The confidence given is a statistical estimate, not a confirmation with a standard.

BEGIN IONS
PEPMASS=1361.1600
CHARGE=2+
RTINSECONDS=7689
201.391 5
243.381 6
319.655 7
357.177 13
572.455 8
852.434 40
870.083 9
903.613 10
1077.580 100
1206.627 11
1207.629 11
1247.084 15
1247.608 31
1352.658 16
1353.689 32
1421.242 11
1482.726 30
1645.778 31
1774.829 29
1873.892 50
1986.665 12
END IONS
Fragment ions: 852.434 y7; 1077.580 y9; 1206.627 y10; 1353.689 y11; 1482.726 y12; 1645.778 y13; 1774.829 y14; 1873.892 y15; 1247.084 y20++; 357.177 b3; 1352.658 precursor-NH3++; 1207.629 y10 isotope
Best match: LDQYQTVVEYEFEPKPAQYFAR
Match confidence: 90%
Formula: C127H181N29O38; Calculated mass: 2720.3122 Da; Matched intensity: 80%; Organism: Caenorhabditis elegans; Measured neutral mass: 2720.305 Da; Order not shown by the fragments: L1-D2, Y4-V7, P14-K15, P16-R22

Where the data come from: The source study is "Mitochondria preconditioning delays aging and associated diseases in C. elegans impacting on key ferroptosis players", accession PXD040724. The sample under study is from Caenorhabditis elegans. Conditions of this sample: material: whole worms; extract: tryptic digest of worm lysate. Digest: trypsin. Recorded on Q Exactive.